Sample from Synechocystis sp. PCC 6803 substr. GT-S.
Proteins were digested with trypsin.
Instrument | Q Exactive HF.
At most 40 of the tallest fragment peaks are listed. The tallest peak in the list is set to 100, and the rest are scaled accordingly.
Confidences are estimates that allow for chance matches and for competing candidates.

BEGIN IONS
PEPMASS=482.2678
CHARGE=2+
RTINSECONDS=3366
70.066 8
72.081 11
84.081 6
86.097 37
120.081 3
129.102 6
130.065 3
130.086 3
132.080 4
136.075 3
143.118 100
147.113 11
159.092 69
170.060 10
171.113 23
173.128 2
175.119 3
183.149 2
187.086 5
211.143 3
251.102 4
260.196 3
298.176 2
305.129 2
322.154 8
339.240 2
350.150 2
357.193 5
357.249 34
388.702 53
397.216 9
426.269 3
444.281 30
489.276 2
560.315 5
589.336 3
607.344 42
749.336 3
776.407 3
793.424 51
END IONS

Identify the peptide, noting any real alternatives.
GLWYSPLK
Match probability: 0.99

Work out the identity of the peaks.
- 70.066: imm. P
- 84.081: imm. K-NH3
- 86.097: imm. L/I
- 129.102: y1-H2O+
- 130.086: y1-NH3+
- 136.075: imm. Y
- 143.118: a2+
- 147.113: y1+
- 159.092: imm. W
- 171.113: b2+
- 183.149: int. PL-CO
- 211.143: int. PL
- 251.102: int. YS
- 260.196: y2+
- 298.176: int. SPL
- 322.154: int. WY-CO
- 339.240: y3-H2O+
- 350.150: int. WY
- 357.193: b3+
- 357.249: y3+
- 388.702: y6-NH3++
- 397.216: y6++
- 426.269: y4-H2O+
- 444.281: y4+
- 589.336: y5-H2O+
- 607.344: y5+
- 793.424: y6+

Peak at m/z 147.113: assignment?
Ion y1+ is the peak at m/z 147.113: the last residue (K), charge 1+.